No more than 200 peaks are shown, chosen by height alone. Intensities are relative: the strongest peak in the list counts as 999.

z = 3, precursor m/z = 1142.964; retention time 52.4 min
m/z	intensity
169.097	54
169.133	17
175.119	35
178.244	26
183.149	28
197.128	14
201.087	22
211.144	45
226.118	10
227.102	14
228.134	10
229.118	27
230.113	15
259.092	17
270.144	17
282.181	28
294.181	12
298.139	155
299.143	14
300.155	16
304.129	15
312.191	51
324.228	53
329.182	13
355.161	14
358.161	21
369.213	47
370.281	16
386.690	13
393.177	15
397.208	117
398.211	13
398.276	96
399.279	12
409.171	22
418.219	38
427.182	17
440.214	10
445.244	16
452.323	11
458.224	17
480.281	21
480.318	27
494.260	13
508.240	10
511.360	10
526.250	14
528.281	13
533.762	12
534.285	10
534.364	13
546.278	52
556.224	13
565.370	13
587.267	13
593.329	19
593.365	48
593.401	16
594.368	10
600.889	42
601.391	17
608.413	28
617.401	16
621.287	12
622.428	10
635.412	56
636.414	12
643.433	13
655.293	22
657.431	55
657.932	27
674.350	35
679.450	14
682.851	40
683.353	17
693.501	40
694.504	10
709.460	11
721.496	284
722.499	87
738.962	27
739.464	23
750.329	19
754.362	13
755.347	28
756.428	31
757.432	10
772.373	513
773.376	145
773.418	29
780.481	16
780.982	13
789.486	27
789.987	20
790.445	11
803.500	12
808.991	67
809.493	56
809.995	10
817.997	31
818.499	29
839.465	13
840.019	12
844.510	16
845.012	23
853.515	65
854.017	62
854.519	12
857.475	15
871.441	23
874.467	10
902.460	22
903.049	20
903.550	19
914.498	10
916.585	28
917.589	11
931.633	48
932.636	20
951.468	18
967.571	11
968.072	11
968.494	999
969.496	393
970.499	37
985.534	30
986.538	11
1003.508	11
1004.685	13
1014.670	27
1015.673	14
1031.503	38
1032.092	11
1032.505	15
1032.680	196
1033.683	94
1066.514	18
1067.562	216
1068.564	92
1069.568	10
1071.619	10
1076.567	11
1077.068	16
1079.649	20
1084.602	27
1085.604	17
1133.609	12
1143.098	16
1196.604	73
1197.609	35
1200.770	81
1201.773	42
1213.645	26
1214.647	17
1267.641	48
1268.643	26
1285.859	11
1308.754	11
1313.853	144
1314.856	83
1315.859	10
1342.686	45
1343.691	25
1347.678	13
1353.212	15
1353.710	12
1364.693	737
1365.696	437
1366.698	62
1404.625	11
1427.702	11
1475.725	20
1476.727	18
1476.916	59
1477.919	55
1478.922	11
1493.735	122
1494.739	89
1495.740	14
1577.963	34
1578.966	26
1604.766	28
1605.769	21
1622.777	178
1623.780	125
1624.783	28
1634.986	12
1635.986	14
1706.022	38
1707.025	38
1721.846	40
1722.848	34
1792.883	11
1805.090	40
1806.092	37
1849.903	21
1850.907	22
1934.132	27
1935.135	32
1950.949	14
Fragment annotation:
y1+: 175.12
y3+: 418.22
y4+: 546.28
y6+: 772.37
y6++: 386.69
y7+: 871.44
y8+: 968.49
y9+: 1067.56
y9++: 534.29
y10+: 1196.60
y11+: 1267.64
y12+: 1364.69
y12++: 682.85
y13+: 1493.74
y14+: 1622.78
y15+: 1721.85
y16+: 1792.88
y17+: 1849.90
y18+: 1950.95
b4+: 398.28
b6+: 608.41
b7+: 721.50
b9+: 931.63
b10+: 1032.68
b11++: 565.37
b12+: 1200.77
b12++: 600.89
b13+: 1313.85
b13++: 657.43
b14+: 1476.92
b14++: 738.96
b15+: 1577.96
b15++: 789.49
b16+: 1634.99
b16++: 818.00
b17+: 1706.02
b17++: 853.52
b18+: 1805.09
b18++: 903.05
b19+: 1934.13
b19++: 967.57
b20++: 1032.09
y6-H2O+: 754.36
y6-NH3+: 755.35
y8-NH3+: 951.47
y12-NH3+: 1347.68
y13-H2O+: 1475.73
y14-H2O+: 1604.77
b3-NH3+: 282.18
b10-H2O+: 1014.67
b15-H2O++: 780.48
b16-H2O++: 808.99
b17-H2O++: 844.51
b21-H2O++: 1071.62
a4+: 370.28
a7+: 693.50
a10+: 1004.69
a13+: 1285.86
internal PA: 169.10
internal VP-CO: 169.13
internal PL-CO: 183.15
internal VP: 197.13
internal AE: 201.09
internal PL: 211.14
internal EP: 227.10
internal GAV: 228.13
internal VE: 229.12
internal TGA: 230.11
internal EE: 259.09
internal TPA: 270.14
internal PVP: 294.18
internal EPA: 298.14
internal AVE: 300.16
internal PLT: 312.19
internal PLL: 324.23
internal TGAV: 329.18
internal PEQ: 355.16
internal VEE: 358.16
internal YTGA: 393.18
internal PAEV: 397.21
internal EEPA: 427.18
internal PAIY: 445.24
internal PLTPA: 480.28
internal PAEVP: 494.26
internal PLLPL: 534.36
internal PAEVPV: 593.33
internal PLTPAI: 593.37
internal PLLPLT: 635.41
internal EPA iso1: 299.14
internal PAEV iso1: 398.21
b4+ iso1: 399.28
internal PLTPAI iso1: 594.37
b12++ iso1: 601.39
internal PLLPLT iso1: 636.41
b13++ iso1: 657.93
y12++ iso1: 683.35
a7+ iso1: 694.50
b7+ iso1: 722.50
b14++ iso1: 739.46
y6+ iso1: 773.38
b15-H2O++ iso1: 780.98
b15++ iso1: 789.99
b16-H2O++ iso1: 809.49
b16-H2O++ iso2: 810.00
b16++ iso1: 818.50
b17-H2O++ iso1: 845.01
b17++ iso1: 854.02
b17++ iso2: 854.52
b18++ iso1: 903.55
b9+ iso1: 932.64
b19++ iso1: 968.07
y8+ iso1: 969.50
y8+ iso2: 970.50
b10-H2O+ iso1: 1015.67
b10+ iso1: 1033.68
y9+ iso1: 1068.56
y9+ iso2: 1069.57
y10+ iso1: 1197.61
b12+ iso1: 1201.77
y11+ iso1: 1268.64
b13+ iso1: 1314.86
b13+ iso2: 1315.86
y12+ iso1: 1365.70
y12+ iso2: 1366.70
y13-H2O+ iso1: 1476.73
b14+ iso1: 1477.92
b14+ iso2: 1478.92
y13+ iso1: 1494.74
y13+ iso2: 1495.74
b15+ iso1: 1578.97
y14-H2O+ iso1: 1605.77
y14+ iso1: 1623.78
y14+ iso2: 1624.78
b16+ iso1: 1635.99
b17+ iso1: 1707.03
y15+ iso1: 1722.85
b18+ iso1: 1806.09
y17+ iso1: 1850.91
b19+ iso1: 1935.14
Candidate peptides:
1. KLGVPLLPLTPAIYTGAVEEPAEVPVPEQGWR - confident
Modifications: none; Share of listed intensity explained: 89%; Bonds covered: 24 of 31; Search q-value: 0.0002; Protein: Malonate--CoA ligase ACSF3, mitochondrial (ACSF3, Q4G176); Location: 162-193; Species: Homo sapiens; Neutral mass: 3425.870 Da; Order not fixed by the main ion series: K1-V4, P5-L6, P8-L9, P27-E28, G30-W31

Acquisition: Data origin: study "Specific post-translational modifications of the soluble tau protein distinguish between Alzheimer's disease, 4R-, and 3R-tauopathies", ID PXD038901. The sample under study is from Homo sapiens. For digestion, trypsin was used. Fragmentation: HCD; instrument: Orbitrap Fusion Lumos.